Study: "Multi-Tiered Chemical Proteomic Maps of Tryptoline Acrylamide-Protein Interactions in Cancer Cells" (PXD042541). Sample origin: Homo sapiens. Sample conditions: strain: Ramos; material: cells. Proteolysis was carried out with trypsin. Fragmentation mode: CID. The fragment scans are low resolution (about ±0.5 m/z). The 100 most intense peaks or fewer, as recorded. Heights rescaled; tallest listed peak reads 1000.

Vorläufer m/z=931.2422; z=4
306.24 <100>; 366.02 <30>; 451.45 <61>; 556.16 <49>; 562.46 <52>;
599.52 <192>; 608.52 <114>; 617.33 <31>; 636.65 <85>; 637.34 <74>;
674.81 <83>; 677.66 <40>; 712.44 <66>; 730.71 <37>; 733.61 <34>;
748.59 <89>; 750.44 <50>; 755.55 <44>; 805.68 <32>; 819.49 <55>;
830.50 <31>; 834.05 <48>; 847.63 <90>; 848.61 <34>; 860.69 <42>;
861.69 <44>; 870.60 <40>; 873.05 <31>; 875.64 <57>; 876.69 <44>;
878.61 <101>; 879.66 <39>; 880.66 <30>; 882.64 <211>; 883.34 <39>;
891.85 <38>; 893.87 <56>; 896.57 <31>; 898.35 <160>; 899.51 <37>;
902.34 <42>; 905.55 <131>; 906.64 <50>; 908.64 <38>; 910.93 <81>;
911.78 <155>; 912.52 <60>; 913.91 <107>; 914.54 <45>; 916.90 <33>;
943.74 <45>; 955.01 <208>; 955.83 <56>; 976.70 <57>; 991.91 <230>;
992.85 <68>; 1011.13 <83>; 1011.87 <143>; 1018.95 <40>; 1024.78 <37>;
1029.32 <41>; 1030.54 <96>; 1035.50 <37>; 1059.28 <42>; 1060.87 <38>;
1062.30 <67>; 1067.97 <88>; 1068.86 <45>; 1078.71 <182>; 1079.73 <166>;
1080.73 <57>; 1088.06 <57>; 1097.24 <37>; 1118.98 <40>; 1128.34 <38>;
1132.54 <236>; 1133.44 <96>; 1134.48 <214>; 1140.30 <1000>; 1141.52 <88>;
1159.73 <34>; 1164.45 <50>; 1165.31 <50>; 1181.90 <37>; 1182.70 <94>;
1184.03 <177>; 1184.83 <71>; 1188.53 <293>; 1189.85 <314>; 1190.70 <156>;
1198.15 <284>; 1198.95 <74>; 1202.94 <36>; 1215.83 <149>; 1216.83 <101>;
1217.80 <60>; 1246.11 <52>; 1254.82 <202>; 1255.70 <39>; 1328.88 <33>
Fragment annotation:
| m/z | ion |
|---|---|
| 306.24 | y2 |
| 608.52 | y10++ |
| 636.65 | y5 |
| 677.66 | b4 |
| 748.59 | b5 |
| 750.44 | y6 |
| 847.63 | b6 |
| 848.61 | b6 isotope |
| 878.61 | y7 |
| 879.66 | y7 isotope |
| 882.64 | b18+++ |
| 898.35 | b11++ |
| 955.01 | b12++ |
| 976.70 | b7 |
| 991.91 | b21+++ or y8 |
| 1011.13 | b13++ |
| 1029.32 | y17++ |
| 1067.97 | b14++ |
| 1078.71 | y9 |
| 1132.54 | b15++ |
| 1198.15 | b16++ |
| 1215.83 | y10 |
| 1328.88 | y11 |
Putative peptide: [+304.2071]-EAATAVEQEK[+304.2071]EILLEMIHSIQNSQDMR
Probability: 0.99
PTMs: a TMTpro tag on the N-terminus and a TMTpro tag on K10
Elemental formula: C146[13C]14H267N39[15N]4O53S2
Calculated mass: 3720.9312 Da
Matched intensity: 29%
Backbone bonds with an ion: 17 of 26
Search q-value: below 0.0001
Protein match: BAG family molecular chaperone regulator 2 (BAG2, O95816)
Organism: Homo sapiens
Precursor neutral mass: 3720.940 Da
Order taken from the database: E1-T4, Q8-K10, S19-I20, S23-D25, M26-R27